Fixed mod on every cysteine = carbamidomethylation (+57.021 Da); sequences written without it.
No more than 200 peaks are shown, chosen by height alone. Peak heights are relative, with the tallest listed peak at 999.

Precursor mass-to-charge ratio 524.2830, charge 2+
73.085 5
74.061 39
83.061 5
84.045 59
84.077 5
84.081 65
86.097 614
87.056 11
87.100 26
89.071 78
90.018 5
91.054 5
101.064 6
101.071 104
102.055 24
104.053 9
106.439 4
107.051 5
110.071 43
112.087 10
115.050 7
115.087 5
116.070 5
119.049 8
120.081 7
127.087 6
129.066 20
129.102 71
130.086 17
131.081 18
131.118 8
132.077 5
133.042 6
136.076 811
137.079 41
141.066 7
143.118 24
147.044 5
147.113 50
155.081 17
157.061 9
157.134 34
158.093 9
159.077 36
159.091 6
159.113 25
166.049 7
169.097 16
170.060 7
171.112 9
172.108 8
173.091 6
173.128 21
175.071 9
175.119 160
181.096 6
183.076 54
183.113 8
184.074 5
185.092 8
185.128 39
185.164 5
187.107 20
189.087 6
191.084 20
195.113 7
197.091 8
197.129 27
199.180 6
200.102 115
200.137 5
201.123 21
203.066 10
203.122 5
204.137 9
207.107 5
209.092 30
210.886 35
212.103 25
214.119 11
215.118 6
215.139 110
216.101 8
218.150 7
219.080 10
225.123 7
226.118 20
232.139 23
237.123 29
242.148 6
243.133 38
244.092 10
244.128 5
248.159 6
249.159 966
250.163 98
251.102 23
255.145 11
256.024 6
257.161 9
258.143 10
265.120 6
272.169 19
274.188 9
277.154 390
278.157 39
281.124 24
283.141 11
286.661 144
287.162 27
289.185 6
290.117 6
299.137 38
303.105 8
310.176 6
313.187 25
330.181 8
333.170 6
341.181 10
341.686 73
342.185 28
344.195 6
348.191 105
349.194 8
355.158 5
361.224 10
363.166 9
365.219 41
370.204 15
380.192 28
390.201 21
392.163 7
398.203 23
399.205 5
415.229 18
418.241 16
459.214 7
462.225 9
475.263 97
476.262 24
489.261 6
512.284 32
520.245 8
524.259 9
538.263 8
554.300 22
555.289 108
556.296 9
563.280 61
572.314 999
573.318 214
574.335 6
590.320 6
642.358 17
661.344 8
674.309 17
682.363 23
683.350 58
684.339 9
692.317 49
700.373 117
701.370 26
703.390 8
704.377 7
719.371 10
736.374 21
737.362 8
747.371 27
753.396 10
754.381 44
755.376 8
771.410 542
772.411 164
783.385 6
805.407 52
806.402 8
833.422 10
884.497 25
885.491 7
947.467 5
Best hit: YIAQPGGSVR (confidence 99%)
Modifications: none | Mass error: +0.5 ppm | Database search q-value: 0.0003 | Observed mass: 1046.551 Da | Order not shown by the fragments: G7-S8
Annotation:
- y(1), 175.119
- y(2), 274.188
- y(4), 418.241
- y(5), 475.263
- y(6), 572.314
- y(6) 2+, 286.661
- y(7), 700.373
- y(8), 771.410
- y(9), 884.497
- b(2), 277.154
- b(3), 348.191
- y(1)-NH3, 158.093
- y(2)-NH3, 257.161
- y(3)-NH3, 344.195
- y(6)-H2O, 554.300
- y(7)-H2O, 682.363
- y(7)-NH3, 683.350
- y(7)-H2O 2+, 341.686
- y(8)-H2O, 753.396
- y(8)-NH3, 754.381
- b(3)-H2O, 330.181
- b(5)-H2O, 555.289
- a(2), 249.159
- int. GG-CO, 87.056
- int. GG, 115.050
- int. PG-CO, 127.087
- int. PG, 155.081
- int. IA-CO, 157.134
- int. SV-CO, 159.113
- int. SV-H2O, 169.097
- int. AQ-CO, 172.108
- int. IA, 185.128
- int. SV, 187.107
- int. AQ, 200.102
- int. PGG, 212.103
- int. QP, 226.118
- int. GSV, 244.128
- int. QPG, 283.141
- int. PGGS, 299.137
- int. IAQ, 313.187
- int. PGGSV, 398.203
- Imm-Q-NH3, 84.045
- Imm-L/I, 86.097
- Imm-Q, 101.071
- Imm-R-NH3, 112.087
- Imm-Y, 136.076
- Imm-L/I M+1, 87.100
- Imm-Y M+1, 137.079
- a(2) M+1, 250.163
- b(2) M+1, 278.157
- y(6) 2+ M+1, 287.162
- y(7)-H2O 2+ M+1, 342.185
- b(3) M+1, 349.194
- int. PGGSV M+1, 399.205
- y(5) M+1, 476.262
- b(5)-H2O M+1, 556.296
- y(6) M+1, 573.318
- y(7) M+1, 701.370
- y(8) M+1, 772.411

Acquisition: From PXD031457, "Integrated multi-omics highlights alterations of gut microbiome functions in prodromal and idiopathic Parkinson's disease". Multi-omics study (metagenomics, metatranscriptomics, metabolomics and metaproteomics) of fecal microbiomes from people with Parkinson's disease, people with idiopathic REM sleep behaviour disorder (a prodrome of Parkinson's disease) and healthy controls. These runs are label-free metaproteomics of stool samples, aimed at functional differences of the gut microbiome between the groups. The sample: organism: human gut metagenome; material: feces. The proteins underwent trypsin digestion. Acquisition instrument: Q Exactive HF.